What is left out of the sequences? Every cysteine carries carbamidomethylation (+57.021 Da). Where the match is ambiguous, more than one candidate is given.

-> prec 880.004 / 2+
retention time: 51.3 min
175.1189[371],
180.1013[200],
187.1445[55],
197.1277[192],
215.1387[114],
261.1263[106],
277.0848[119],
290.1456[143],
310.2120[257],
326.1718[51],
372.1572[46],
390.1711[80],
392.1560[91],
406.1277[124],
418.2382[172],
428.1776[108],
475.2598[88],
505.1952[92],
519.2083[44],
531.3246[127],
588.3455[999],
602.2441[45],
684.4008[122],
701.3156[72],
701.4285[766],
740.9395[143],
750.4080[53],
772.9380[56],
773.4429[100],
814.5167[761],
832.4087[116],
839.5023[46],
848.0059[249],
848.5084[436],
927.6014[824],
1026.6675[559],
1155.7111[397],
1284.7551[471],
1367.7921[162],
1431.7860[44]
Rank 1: LTLM[Oxidation]EEVLLLGLKDR, firm
Modified residues: oxidation on M4
Formula: C78H139N19O24S
Theoretical neutral mass: 1757.9961 Da
Explained intensity: 93%
Order not fixed by the main ion series: L1-T2
Fragment matches:
175.1189 → y1 +R
290.1456 → y2 +D
418.2382 → y3 +K
531.3246 → y4 +L
588.3455 → y5 +G
701.4285 → y6 +L
814.5167 → y7 +L
927.6014 → y8 +L
1026.6675 → y9 +V
1155.7111 → y10 +E
1284.7551 → y11 +E
1431.7860 → y12 +M[Oxidation]
772.9380 → y13^2+ +L
215.1387 → b2 +LT
475.2598 → b4 +LM[Oxidation]
832.4087 → b7 +EEV
684.4008 → y6-NH3
1367.7921 → y12-CH4SO
740.9395 → y13-CH4SO^2+
197.1277 → b2-H2O
310.2120 → b3-H2O
187.1445 → a2
848.0059 → precursor-CH4SO^2+
261.1263 → LM[Oxidation] internal
277.0848 → M[Oxidation]E internal
372.1572 → LM[Oxidation]E-H2O internal
390.1711 → LM[Oxidation]E internal
406.1277 → M[Oxidation]EE internal
505.1952 → M[Oxidation]EEV internal
519.2083 → LM[Oxidation]EE internal
773.4429 → y13^2+ isotope
848.5084 → precursor-CH4SO^2+ isotope

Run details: The material is from Homo sapiens. The enzyme used for digestion was trypsin. How were the ions fragmented? By HCD.